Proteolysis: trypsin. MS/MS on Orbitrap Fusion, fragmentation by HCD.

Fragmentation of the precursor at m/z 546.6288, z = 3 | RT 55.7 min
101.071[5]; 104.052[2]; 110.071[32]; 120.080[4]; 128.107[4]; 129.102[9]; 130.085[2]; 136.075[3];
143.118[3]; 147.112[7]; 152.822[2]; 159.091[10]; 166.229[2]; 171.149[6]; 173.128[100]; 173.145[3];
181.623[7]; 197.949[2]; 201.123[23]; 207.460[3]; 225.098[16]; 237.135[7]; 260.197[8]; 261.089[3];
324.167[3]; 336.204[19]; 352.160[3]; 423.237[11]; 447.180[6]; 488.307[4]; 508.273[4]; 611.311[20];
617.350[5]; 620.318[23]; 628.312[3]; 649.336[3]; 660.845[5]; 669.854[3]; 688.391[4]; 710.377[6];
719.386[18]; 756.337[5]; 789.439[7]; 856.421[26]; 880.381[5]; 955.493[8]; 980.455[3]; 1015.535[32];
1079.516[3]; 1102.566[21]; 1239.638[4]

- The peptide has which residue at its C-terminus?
  K (lysine).

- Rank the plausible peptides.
  TVVVHSPETAEEVLK - very strong, 99%

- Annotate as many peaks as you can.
  110.07 imm. H, 129.10 y1-H2O, 130.09 y1-NH3, 147.11 y1, 173.13 a2, 201.12 b2, 225.10 internal HS, 237.14 internal VH, 260.20 y2, 324.17 internal VHS, 336.20 internal VVH, 423.24 internal VVHS, 488.31 y4, 508.27 y9++, 611.31 y11-H2O++, 617.35 y5, 620.32 y11++, 660.85 y12-H2O++, 669.85 y12++, 688.39 y6, 710.38 y13-H2O++, 719.39 y13++, 789.44 y7, 1015.54 y9, 1102.57 y10, 1239.64 y11

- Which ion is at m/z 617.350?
  Identity of m/z 617.350: y5 - the last 5 residues (EEVLK), charge 1+.

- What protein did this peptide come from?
  Cytochrome P450 71B6 (CYP71B6, O65787), residues 80 to 94 (shared; other genes: 3).

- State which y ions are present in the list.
  y1, y2, y4, y5, y6, y7, y9, y10, y11, y12 and y13.